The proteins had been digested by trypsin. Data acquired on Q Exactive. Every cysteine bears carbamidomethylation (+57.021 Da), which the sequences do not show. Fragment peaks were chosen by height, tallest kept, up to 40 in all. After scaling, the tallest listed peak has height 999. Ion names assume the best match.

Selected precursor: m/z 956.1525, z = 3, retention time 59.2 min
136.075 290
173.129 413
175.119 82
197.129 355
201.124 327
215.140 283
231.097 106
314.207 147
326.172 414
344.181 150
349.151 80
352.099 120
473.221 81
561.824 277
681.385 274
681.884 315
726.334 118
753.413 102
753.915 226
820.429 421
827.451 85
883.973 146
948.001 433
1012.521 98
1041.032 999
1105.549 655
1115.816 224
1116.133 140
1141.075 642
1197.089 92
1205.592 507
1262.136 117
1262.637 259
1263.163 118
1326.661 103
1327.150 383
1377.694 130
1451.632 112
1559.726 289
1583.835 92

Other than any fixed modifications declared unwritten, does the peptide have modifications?
Modifications to report: none.

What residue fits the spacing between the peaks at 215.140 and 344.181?
The gap is 129.041, which matches glutamate (E), residue mass 129.043.

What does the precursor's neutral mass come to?
Computed: 2865.436 Da. Method: (m/z − 1.00728) × 3.

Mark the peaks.
175.119	y1
561.824	y9++
681.385	y12++
753.413	y14++
883.973	y16++
948.001	y17++
1012.521	y18++
1041.032	y19++
1105.549	y20++
1141.075	y21++
1205.592	y22++
1262.136	y23++
1326.661	y24++
215.140	b2
344.181	b3
1197.089	y22-NH3++
197.129	b2-H2O
326.172	b3-H2O
231.097	int TE
681.884	y12++ M+1
1262.637	y23++ M+1

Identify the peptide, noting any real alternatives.
ITEIEAEGEQNFGSPAAPVQERPIQR, very high

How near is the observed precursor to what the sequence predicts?
Calculated m/z: 956.1492; error: +3.5 ppm.

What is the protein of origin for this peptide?
Peroxisomal membrane protein PEX14 (A0A3Q7H133), residues 599 to 624.

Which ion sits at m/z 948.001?
The peak at m/z 948.001 is y17++: the last 17 residues (QNFGSPAAPVQERPIQR), charge 2+.